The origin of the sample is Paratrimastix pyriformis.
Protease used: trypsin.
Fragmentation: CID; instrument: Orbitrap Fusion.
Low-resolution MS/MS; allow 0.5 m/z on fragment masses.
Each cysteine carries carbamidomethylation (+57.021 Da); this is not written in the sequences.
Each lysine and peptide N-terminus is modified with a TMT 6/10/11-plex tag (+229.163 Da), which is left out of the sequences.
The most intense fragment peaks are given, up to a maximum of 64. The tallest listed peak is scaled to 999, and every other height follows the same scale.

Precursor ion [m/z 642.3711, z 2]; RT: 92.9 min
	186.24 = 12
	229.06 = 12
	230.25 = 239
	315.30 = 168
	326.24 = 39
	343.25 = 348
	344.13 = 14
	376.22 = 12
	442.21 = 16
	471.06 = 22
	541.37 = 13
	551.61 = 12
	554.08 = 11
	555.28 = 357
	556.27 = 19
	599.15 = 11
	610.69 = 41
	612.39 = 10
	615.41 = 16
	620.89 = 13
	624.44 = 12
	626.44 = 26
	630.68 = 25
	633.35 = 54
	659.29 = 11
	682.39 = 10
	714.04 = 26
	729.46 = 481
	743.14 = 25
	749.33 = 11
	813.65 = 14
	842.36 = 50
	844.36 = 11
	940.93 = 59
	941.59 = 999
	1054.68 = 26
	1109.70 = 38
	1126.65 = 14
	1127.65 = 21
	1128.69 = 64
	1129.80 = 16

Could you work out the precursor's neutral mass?
Multiplying (m/z − 1.00728) by 2 gives a neutral mass of 1282.728 Da.

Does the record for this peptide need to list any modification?
None.

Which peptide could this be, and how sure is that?
IPDGMVVPAR (prob. 99%)

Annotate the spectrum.
| m/z | ion |
|---|---|
| 729.46 | y7 |
| 555.28 | b3 |
| 842.36 | b6 |
| 1109.70 | b9 |
| 326.24 | y3-17 |
| 315.30 | a1 |
| 343.25 | y3 or b1 |
| 941.59 | y9 or b7 |
| 633.35 | precursor-18(2+) |
| 556.27 | b3 isotope |

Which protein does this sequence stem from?
Translation initiation factor eIF2B subunit epsilon (PAPYR_7385, A0ABQ8UH58), residues 474 to 483.

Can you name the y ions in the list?
y7.

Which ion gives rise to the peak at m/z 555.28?
Identity of m/z 555.28: b3 - the first 3 residues (IPD), charge 1+.

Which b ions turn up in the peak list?
b3, b6 and b9.